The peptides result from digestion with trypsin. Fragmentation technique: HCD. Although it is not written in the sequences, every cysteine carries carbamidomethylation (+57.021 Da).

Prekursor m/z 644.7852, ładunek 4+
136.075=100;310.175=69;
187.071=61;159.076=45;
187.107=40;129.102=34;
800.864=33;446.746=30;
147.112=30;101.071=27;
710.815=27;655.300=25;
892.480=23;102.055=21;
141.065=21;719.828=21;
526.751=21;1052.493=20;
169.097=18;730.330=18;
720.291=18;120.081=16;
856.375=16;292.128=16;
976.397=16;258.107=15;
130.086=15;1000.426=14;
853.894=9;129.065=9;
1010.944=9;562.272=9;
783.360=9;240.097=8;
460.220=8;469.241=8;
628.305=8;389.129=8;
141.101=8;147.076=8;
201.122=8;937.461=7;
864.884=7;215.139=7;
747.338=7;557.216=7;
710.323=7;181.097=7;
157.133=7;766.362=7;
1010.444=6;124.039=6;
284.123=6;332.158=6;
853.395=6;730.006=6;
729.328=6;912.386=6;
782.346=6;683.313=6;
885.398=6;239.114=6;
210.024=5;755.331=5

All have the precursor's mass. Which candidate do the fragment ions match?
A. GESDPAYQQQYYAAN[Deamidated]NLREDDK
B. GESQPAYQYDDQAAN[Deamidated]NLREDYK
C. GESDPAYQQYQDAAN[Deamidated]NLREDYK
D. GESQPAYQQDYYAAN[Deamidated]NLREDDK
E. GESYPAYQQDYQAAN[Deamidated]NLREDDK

GESDPAYQQYQDAAN[Deamidated]NLREDYK, candidate C.

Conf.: 0.95
Peak assignments: immonium Q (101.071) | immonium E (102.055) | y1-H2O (129.102) | y1-NH3 (130.086) | immonium Y (136.075) | internal-PA-CO (141.101) | y2-NH3++ (147.076) | y1 (147.112) | a2 (159.076) | internal-PA (169.097) | b2 (187.071) | internal-DAA (258.107) | internal-DPA (284.123) | internal-YQ (292.128) | y2 (310.175) | internal-PAY (332.158) | b4 (389.129) | internal-PAYQ (460.220) | y7++ (469.241) | y8++ (526.751) | b6 (557.216) | y9++ (562.272) | y11++ (655.300) | y12-H2O++ (710.323) | y12-NH3++ (710.815) | b7 (720.291) | y18+++ (730.006) | y13++ (800.864) | y14-NH3++ (856.375) | y14++ (864.884) | y7 (937.461) | b9 (976.397) | y16++ (1010.444) | y16++ 13C (1010.944) | y8 (1052.493)